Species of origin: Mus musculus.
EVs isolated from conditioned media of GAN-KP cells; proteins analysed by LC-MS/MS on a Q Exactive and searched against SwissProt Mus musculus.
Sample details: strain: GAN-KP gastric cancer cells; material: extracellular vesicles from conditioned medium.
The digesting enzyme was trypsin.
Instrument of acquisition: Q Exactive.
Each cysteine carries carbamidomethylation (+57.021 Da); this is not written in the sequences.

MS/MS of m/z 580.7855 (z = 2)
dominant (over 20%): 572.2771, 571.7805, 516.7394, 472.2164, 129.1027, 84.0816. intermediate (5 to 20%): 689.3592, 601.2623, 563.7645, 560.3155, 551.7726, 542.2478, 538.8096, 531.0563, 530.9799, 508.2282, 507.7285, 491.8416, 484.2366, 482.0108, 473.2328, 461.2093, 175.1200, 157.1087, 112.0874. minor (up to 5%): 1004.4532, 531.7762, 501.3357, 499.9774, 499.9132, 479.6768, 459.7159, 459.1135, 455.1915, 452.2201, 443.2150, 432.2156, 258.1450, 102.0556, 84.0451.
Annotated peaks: y4 at 560.3155; y5 +E at 689.3592; y8 +AED at 1004.4532; b4 at 472.2164; b5 +E at 601.2623; b7++ +QR at 443.2150; b8++ +E at 507.7285; y1-H2O at 129.1027; y2-H2O at 258.1450; b4-NH3 at 455.1915; prec-H2O++ at 571.7805; prec-NH3++ at 572.2771; imm E-H2O at 84.0451; imm K-NH3 at 84.0816; imm E at 102.0556; imm R-NH3 at 112.0874
Suggested sequence: RAEDEQREK [99%]
Modified residues: none
Calculated monoisotopic mass: 1159.5582 Da
Mass error: -1.5 ppm
Intensity explained: 48%
Backbone bonds with an ion: 5 of 8
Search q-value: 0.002
Protein: Gag protein (Q6YIY0)
Protein's organism: Mus musculus
Measured neutral mass: 1159.556 Da
Residues whose order the peaks leave open: A2-D4, Q6-R7